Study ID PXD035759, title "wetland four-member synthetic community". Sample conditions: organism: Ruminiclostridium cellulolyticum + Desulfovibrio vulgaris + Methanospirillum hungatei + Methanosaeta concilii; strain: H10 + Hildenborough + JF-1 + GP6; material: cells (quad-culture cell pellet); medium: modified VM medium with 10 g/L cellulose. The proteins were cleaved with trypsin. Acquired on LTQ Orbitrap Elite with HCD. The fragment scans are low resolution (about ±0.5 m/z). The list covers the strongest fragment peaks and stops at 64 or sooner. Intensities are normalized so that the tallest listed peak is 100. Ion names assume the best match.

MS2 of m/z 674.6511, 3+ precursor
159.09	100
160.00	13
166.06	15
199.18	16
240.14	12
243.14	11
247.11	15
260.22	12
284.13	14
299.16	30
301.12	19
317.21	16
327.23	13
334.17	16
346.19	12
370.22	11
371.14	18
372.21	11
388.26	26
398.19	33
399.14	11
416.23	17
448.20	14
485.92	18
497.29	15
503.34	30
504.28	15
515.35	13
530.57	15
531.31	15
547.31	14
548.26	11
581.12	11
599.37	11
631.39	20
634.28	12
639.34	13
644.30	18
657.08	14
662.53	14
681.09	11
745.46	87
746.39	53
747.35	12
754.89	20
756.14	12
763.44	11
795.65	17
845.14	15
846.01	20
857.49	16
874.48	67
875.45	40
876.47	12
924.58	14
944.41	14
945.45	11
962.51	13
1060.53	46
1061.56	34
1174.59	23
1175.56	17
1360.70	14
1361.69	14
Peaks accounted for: 260.22 y(2), 388.26 y(3), 503.34 y(4), 631.39 y(5), 745.46 y(6), 874.48 y(7), 1060.53 y(8), 1174.59 y(9), 1360.70 y(10), 681.09 y(10)^2, 317.21 b(4), 416.23 b(5), 515.35 b(6), 962.51 b(9), 639.34 b(11)^2, 299.16 b(4)-H2O, 398.19 b(5)-H2O, 497.29 b(6)-H2O, 644.30 b(7)-H2O, 399.14 b(5)-H2O iso1, 746.39 y(6) iso1, 875.45 y(7) iso1, 1061.56 y(8) iso1, 1175.56 y(9) iso1, 1361.69 y(10) iso1
Best candidate: ASGTVVM[+15.9949]WNWENQDQLK, probability 99%
Error: +0.1 ppm
Measured neutral mass: 2020.931 Da
Order not shown by the fragments: A1-T4, L16-K17